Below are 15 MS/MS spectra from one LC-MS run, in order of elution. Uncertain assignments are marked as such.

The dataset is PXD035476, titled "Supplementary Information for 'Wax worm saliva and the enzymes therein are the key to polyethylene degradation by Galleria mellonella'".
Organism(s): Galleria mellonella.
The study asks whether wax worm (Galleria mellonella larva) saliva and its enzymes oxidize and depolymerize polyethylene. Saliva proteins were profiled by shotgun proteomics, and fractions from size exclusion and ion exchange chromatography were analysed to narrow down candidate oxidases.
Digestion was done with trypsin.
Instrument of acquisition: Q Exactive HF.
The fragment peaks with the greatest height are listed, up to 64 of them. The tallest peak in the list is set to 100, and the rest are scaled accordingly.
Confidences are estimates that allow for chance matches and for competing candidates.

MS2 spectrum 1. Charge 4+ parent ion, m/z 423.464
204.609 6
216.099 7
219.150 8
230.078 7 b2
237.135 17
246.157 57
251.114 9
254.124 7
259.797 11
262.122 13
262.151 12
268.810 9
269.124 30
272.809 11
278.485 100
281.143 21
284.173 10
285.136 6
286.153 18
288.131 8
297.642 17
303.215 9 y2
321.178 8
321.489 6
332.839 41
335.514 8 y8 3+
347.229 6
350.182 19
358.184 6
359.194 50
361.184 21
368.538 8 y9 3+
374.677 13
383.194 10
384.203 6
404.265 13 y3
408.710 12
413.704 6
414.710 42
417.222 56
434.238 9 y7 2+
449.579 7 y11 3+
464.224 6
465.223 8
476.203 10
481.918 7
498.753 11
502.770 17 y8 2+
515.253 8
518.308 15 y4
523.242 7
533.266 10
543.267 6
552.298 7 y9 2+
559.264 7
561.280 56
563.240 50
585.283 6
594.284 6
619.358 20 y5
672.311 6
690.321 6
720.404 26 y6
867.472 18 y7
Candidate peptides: {"DNNDKVHFTTNTKR with an M+1 precursor": "very strong, 98%"}

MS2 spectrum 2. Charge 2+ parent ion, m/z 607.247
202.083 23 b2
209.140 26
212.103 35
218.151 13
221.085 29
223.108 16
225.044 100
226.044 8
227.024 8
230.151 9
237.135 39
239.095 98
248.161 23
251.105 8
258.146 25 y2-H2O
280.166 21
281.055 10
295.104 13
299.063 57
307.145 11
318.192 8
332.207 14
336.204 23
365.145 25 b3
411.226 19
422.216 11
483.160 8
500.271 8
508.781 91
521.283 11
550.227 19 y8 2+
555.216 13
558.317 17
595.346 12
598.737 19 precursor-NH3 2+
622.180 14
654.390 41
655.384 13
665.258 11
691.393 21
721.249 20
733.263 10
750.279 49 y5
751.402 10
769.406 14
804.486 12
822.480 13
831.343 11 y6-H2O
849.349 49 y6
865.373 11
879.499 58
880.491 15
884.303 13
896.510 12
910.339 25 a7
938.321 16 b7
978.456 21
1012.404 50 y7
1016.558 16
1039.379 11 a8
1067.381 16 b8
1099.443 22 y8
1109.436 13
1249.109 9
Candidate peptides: {"NSYVYC(+57.02)EEK with a sodium ion in place of a proton (+21.982 Da) (unlocalised)": "strong, 90%"}

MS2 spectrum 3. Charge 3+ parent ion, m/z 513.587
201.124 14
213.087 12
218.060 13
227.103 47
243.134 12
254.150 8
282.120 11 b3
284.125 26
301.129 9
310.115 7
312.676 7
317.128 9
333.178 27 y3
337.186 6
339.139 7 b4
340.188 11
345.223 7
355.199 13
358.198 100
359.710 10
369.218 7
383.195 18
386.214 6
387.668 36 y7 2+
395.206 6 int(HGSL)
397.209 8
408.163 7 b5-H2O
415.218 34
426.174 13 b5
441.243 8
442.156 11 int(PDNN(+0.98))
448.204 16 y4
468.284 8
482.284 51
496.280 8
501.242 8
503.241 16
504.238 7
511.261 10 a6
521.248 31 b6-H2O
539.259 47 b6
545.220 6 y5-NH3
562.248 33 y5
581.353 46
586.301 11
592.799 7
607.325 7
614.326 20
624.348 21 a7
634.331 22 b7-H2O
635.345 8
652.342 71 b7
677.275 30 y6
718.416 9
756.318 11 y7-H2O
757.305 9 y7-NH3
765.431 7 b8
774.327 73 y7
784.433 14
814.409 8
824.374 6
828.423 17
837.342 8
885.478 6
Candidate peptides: {"SGHGSLLLPDNN(+0.98)GEK": "very strong, 98%"}

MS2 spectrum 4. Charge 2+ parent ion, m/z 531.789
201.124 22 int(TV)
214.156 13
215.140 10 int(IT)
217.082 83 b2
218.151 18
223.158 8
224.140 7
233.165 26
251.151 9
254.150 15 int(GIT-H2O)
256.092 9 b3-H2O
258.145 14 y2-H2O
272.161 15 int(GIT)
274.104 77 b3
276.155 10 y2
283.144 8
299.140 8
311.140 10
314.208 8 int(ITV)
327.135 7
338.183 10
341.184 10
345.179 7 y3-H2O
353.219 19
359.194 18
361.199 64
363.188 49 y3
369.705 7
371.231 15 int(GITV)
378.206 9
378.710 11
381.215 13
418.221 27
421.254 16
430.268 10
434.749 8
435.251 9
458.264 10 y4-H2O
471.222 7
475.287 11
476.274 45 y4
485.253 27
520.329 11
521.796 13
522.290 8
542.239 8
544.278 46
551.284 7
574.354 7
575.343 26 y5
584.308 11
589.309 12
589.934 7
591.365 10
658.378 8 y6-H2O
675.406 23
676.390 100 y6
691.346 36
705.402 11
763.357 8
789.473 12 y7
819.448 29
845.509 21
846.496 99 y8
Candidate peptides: {"SEGITVLSQ(+0.98)K": "very strong, 99%"}

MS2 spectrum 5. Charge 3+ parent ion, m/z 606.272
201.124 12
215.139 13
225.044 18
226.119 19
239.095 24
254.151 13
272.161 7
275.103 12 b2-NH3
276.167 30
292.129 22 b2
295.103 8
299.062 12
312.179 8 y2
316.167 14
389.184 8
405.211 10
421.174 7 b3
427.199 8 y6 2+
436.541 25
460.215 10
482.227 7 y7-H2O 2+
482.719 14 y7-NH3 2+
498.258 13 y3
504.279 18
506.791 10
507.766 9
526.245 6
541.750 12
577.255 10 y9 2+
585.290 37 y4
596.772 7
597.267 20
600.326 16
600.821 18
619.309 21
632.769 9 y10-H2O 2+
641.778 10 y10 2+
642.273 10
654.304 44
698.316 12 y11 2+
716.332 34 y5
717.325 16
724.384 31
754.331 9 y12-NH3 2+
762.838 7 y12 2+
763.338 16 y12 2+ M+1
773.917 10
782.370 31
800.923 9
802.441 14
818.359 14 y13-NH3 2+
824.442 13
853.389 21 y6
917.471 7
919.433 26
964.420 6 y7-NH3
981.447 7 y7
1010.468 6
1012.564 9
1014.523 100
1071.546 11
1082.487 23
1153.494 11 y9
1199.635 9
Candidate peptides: {"YQELEGDQHMSWHR with an M+1 precursor": "very strong, 99%"}

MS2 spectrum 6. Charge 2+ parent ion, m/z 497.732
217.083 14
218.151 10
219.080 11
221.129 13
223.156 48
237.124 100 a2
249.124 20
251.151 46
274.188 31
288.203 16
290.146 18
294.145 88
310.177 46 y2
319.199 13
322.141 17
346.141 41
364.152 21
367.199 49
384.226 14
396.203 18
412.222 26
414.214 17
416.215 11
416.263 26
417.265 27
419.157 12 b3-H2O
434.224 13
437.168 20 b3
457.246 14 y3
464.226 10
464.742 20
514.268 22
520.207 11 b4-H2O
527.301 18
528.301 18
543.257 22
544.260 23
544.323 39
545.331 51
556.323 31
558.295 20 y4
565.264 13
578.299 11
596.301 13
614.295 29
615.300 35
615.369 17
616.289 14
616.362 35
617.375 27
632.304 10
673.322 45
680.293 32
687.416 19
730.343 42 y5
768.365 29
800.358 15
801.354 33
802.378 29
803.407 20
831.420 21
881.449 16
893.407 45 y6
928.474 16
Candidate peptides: {"TYD(+57.02)TFYK": "weak, 50%", "anything else": "weak, 50%"}

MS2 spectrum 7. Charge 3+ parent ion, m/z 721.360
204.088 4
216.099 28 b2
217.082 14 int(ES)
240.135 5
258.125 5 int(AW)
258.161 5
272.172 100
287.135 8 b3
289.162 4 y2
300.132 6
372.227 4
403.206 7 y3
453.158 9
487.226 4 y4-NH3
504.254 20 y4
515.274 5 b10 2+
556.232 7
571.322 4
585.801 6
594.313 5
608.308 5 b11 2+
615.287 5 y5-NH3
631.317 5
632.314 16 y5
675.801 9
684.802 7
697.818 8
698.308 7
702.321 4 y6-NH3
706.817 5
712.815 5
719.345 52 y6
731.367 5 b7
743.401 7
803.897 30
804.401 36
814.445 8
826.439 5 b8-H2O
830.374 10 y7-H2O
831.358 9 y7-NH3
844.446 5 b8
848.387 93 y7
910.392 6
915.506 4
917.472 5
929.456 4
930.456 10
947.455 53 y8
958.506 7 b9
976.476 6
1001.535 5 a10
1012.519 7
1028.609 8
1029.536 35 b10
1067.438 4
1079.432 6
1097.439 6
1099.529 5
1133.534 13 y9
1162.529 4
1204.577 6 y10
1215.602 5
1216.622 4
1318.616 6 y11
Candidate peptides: {"SQATAK(+57.02)SINAWVESQTNNR": "moderate, 70%", "anything else": "very weak, 30%"}

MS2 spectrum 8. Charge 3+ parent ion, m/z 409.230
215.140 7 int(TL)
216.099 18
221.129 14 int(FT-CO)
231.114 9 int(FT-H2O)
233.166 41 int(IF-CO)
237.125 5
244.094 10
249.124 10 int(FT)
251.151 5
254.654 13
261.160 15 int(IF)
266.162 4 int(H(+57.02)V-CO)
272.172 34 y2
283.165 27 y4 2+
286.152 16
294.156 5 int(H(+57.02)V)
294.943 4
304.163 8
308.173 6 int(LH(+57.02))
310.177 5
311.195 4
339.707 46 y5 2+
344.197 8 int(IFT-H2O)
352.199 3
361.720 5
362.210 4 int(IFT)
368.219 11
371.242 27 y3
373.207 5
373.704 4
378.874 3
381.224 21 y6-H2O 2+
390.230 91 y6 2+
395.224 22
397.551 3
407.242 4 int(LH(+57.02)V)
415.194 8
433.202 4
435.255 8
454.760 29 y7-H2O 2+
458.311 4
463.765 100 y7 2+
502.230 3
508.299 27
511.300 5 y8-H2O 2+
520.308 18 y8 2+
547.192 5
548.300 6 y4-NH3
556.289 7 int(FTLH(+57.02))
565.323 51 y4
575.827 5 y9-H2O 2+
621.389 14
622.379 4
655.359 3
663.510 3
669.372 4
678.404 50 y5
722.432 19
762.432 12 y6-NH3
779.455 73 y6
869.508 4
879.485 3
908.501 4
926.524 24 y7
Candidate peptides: {"GEIFTLH(+57.02)VPR": "moderate, 75%", "anything else": "very weak, 25%"}

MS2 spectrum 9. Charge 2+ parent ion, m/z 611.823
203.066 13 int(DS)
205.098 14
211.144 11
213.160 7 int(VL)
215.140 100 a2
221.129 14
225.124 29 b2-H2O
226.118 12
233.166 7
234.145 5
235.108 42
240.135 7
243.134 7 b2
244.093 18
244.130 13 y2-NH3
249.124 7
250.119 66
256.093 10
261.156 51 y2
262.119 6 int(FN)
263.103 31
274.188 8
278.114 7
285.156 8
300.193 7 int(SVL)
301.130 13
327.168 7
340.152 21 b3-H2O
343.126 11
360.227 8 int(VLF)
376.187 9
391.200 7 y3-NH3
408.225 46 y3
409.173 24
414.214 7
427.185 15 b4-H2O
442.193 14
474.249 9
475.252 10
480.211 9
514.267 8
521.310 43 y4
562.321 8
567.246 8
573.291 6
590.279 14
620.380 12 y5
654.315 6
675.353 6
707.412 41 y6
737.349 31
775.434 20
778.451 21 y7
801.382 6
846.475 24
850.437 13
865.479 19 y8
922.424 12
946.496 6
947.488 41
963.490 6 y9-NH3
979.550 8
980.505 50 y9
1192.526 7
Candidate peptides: {"EIDSASVLFNK": "very strong, 99%"}

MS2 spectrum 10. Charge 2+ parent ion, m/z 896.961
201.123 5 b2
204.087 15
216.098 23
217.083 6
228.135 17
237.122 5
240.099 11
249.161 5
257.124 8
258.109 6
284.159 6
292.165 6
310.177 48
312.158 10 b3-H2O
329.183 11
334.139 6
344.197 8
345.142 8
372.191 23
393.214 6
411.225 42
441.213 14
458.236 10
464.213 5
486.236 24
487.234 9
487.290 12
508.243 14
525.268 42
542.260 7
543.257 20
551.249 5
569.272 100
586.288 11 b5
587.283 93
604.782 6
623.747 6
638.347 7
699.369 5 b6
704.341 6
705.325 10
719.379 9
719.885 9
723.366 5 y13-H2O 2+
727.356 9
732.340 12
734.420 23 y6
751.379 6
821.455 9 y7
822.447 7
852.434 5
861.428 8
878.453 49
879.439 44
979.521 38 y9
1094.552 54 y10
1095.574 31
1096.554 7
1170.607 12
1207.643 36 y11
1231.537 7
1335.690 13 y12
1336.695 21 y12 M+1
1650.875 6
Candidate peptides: {"LSEQQLDTGSPSYIVR": "strong, 90%"}

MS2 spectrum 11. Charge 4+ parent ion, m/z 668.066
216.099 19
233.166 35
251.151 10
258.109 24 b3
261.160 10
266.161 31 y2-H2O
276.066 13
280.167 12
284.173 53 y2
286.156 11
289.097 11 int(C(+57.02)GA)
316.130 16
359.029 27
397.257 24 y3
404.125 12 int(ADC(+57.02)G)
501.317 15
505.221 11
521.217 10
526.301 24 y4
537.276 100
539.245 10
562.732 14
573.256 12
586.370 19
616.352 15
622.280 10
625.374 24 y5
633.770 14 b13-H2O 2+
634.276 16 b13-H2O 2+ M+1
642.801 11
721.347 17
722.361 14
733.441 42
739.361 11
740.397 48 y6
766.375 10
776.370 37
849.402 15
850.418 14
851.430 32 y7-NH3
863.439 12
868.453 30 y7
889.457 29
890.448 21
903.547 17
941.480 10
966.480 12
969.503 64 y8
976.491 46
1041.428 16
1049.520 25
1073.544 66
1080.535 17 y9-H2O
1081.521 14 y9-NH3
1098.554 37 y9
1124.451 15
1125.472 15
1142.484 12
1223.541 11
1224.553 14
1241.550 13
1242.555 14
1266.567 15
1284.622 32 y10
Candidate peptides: {"AADC(+57.02)GAVGHC(+57.02)IATVWETQDVEIHK with an M+2 precursor": "strong, 90%"}

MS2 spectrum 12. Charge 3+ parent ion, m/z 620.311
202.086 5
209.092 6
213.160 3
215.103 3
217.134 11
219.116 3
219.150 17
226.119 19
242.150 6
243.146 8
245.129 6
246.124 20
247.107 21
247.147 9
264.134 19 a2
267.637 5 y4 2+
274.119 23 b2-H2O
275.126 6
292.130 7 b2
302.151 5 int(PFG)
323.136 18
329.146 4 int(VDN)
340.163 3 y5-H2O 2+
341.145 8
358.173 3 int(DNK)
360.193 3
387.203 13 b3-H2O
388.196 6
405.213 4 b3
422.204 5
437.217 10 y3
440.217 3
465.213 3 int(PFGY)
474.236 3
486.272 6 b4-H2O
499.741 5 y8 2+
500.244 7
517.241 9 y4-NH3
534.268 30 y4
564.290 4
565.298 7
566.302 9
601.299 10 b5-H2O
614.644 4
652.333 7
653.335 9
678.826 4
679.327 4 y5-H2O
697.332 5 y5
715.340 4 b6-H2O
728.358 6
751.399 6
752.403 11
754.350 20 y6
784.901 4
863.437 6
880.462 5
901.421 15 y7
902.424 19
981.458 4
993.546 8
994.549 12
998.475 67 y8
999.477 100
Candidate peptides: {"QYIVDNKPFGYPFDR": "very strong, 99%"}

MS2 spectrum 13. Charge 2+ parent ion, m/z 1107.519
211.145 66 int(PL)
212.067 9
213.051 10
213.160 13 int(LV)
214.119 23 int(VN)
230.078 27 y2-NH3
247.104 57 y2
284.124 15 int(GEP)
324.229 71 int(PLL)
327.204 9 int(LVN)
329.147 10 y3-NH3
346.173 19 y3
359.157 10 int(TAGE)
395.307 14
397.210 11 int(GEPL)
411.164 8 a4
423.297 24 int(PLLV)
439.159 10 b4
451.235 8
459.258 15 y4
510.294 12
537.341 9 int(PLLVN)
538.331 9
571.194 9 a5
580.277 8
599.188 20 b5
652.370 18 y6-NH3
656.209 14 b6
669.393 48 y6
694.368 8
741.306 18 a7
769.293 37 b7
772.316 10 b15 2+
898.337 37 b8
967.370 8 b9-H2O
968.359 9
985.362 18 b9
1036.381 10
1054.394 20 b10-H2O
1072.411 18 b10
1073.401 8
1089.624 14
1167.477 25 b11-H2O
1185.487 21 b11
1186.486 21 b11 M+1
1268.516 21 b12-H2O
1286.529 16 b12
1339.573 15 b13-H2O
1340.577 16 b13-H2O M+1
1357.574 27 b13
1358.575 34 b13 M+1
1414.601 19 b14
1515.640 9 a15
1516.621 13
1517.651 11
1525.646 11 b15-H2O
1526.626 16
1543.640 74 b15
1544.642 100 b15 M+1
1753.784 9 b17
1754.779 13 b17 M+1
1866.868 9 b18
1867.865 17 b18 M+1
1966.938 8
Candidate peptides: {"GEDHC(+57.02)GIESSITAGEPLLVNN with an M+2 precursor": "very strong, 99%"}

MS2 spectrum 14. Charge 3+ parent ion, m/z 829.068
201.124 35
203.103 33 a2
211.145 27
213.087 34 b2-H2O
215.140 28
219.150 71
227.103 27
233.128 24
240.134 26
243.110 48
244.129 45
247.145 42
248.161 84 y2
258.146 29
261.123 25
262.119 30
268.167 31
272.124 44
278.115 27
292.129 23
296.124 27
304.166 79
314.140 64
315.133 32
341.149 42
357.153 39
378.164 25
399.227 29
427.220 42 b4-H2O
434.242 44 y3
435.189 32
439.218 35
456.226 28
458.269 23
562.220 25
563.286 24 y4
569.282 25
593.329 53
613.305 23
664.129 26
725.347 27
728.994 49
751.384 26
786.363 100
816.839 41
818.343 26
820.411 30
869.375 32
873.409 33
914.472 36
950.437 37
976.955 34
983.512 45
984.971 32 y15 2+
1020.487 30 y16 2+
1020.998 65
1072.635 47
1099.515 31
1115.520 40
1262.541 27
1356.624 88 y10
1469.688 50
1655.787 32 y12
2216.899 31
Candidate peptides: {"ETTLAANQWLSDYNKWEWTK with an M+1 precursor": "strong, 90%"}

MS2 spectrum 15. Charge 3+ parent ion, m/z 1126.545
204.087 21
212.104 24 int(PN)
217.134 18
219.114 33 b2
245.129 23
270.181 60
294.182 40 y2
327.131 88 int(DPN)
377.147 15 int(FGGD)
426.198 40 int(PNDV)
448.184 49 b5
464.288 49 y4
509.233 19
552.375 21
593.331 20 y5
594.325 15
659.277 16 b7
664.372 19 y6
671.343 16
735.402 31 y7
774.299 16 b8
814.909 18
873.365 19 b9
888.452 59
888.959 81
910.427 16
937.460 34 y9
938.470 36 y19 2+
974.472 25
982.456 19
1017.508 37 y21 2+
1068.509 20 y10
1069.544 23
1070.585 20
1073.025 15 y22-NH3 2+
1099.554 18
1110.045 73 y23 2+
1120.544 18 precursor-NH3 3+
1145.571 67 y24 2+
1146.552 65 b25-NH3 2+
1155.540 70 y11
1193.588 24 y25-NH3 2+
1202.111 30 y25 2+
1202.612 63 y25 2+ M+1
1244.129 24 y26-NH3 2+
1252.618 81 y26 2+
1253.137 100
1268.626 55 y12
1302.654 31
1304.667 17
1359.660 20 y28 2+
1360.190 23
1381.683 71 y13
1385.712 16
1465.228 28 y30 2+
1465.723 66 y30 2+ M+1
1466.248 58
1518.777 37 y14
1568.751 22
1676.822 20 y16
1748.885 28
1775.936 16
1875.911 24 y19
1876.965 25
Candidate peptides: {"AFGGDPNDVTLAGQSAGAASAHLLSMSDAAEGLFK with an M+1 precursor": "very strong, 99%"}